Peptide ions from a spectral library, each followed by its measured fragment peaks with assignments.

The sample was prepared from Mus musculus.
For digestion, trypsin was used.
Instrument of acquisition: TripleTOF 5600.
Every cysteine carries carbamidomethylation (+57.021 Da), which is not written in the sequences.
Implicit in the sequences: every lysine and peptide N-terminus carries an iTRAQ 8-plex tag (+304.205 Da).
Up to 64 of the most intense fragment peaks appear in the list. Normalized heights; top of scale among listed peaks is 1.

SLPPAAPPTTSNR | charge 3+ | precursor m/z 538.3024
<pre>
126.06|0.031
139.09|0.027
141.10|0.069
143.10|0.031
147.11|0.028
157.10|0.036
158.08|0.112
160.09|1.000
162.09|0.207
166.10|0.055
167.12|0.025
169.10|0.044 [internal PA]
171.11|0.060
175.12|0.074 [y1+]
195.11|0.059 [internal PP]
199.11|0.033 [internal PT]
201.18|0.039
219.19|0.031
255.09|0.041
266.15|0.072 [internal PPA]
272.13|0.047 [y2-NH3+]
305.21|0.036
309.19|0.025
317.16|0.028
317.20|0.069
321.22|0.031
337.19|0.045
338.17|0.044 [y6++]
362.24|0.027
374.23|0.227
386.70|0.085 [y7++]
392.24|0.256 [b1+]
459.32|0.037
477.24|0.058 [y4+]
477.33|0.104 [a2+]
487.32|0.129 [b2-H2O+]
504.32|0.026
505.33|0.448 [b2+]
561.26|0.023 [y5-NH3+]
578.29|0.155 [y5+]
602.38|0.046 [b3+]
615.31|0.033
616.29|0.025
657.34|0.023 [y6-H2O+]
658.32|0.059 [y6-NH3+]
675.34|0.432 [y6+]
699.43|0.025 [b4+]
710.36|0.039
728.37|0.033
754.39|0.040 [y7-H2O+]
755.36|0.047 [y7-NH3+]
755.38|0.033
770.46|0.052 [b5+]
772.40|0.269 [y7+]
772.44|0.033
813.52|0.033
841.52|0.066 [b6+]
843.45|0.041 [y8+]
914.48|0.041 [y9+]
915.46|0.028
916.53|0.024
1011.50|0.036
1011.53|0.072 [y10+]
1011.55|0.031
</pre>
Certainty: 99%

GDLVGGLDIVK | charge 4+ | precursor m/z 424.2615
<pre>
110.07|0.228
129.10|0.087
130.08|0.059
141.10|0.135
143.12|0.070
145.10|0.095
147.11|0.076
158.08|0.064
159.11|0.059
160.09|0.088
162.09|0.076
171.06|0.136
175.12|0.082
183.11|0.047
183.15|0.073
188.15|0.064
201.12|0.070
201.18|0.349
203.18|0.106
205.19|0.111
211.14|0.088
215.11|0.059
215.13|0.047
219.19|0.213
221.19|0.086
229.12|0.076
233.13|0.047
285.19|0.100
286.14|0.070 [internal GLD]
304.23|0.049
305.21|0.229
305.21|0.141 [whole tag]
343.15|0.047
343.17|0.100
344.19|0.059
362.23|0.059 [b1+]
362.25|0.047
370.15|0.059
398.19|0.060
401.25|0.047
404.29|0.072
405.28|0.072
418.30|0.070
419.25|0.047
420.24|0.191
448.79|0.089
451.31|0.703 [y1+]
451.34|0.094
455.25|0.047
455.28|0.053
475.33|0.111
476.26|0.070
477.26|1.000 [b2+]
498.34|0.094
533.31|0.059
550.38|0.135 [y2+]
550.40|0.100
562.35|0.053 [a3+]
574.38|0.094
590.35|0.315 [b3+]
689.42|0.111 [b4+]
803.45|0.059 [b6+]
1031.55|0.089 [b8+]
1031.59|0.053
</pre>
Certainty: 99%